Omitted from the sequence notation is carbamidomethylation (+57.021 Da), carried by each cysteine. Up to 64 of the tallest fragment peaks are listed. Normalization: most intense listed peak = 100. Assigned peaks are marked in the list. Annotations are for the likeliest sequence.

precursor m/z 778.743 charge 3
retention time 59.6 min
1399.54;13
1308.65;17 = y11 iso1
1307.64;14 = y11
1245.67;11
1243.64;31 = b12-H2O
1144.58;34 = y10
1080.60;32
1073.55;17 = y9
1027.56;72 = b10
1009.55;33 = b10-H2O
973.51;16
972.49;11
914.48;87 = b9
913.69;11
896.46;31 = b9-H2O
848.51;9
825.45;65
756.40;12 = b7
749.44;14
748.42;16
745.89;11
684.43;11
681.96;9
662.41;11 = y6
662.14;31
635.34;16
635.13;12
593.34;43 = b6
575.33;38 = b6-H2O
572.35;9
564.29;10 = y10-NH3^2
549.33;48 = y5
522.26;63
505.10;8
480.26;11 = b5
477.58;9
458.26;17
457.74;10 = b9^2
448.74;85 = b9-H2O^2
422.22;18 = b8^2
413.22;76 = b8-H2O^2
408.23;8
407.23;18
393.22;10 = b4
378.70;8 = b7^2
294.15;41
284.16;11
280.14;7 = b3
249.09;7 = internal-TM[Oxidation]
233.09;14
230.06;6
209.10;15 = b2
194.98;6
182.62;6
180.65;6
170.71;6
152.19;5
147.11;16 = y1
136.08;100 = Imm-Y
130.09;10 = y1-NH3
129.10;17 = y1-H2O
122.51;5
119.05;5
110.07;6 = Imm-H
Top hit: HAALSIYSALYATM[Oxidation]YITSTIK
Match probability: 99%
Mods: oxidation on M14; Molecular formula: C107H168N24O32S; Protein: Phospholipid phosphatase-related protein type 1 (PLPPR1, Q8TBJ4); Position in protein: 200-220; Protein's organism: Homo sapiens; Neutral mass: 2333.207 Da

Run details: The sample derives from Homo sapiens. Peptides were produced with trypsin as the protease. Spectra were acquired by HCD fragmentation.